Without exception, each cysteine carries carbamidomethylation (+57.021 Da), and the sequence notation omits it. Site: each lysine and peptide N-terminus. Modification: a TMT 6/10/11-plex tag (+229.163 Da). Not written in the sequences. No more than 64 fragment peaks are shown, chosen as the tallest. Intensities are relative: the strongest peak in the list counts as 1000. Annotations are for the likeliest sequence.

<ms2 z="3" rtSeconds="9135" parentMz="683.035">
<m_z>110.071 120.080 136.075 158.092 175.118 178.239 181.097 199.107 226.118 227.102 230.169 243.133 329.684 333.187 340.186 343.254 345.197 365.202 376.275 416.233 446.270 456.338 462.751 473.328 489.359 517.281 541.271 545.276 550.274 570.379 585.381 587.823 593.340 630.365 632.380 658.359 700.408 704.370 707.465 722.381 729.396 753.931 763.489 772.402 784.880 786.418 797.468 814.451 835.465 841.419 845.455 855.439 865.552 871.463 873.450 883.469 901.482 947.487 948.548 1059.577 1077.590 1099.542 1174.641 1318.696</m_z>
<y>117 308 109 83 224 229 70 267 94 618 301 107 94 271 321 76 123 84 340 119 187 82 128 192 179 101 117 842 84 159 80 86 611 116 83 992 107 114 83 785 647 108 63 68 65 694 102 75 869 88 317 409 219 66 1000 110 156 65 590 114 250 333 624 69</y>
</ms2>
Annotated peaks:
175.118,y1
333.187,y3
446.270,y4
593.340,y5
722.381,y6
835.465,y7
948.548,y8
1077.590,y9
1174.641,y10
587.823,y10 2+
1318.696,y12
345.197,b1
416.233,b2
545.276,b3
658.359,b4
729.396,b5
786.418,b6
873.450,b7
1099.542,b9
158.092,y1-NH3
704.370,y6-H2O
1059.577,y9-H2O
855.439,b7-H2O
517.281,a3
630.365,a4
845.455,a7
199.107,internal-PE-CO
227.102,internal-PE
243.133,internal-EL
340.186,internal-PEL
120.080,imm. F
230.169,cleaved tag
Interpretation: DAELAGSPELLEFLGTR
Estimated confidence: confident
Runners-up: -
PTMs: only the fixed ones
Theoretical neutral mass: 2046.0836 Da
Cleavages seen: 15 of 16
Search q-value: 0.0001
Protein: PX domain-containing protein (HS1BP3, A0ABI7X2Y6)
Location: 122-138
Organism: Felis catus
Stretches of unproven order: G15-T16

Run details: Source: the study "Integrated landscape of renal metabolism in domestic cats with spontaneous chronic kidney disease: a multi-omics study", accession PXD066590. The sample was taken from Felis catus. Proteolysis: trypsin. Spectra were acquired on Orbitrap Fusion Lumos.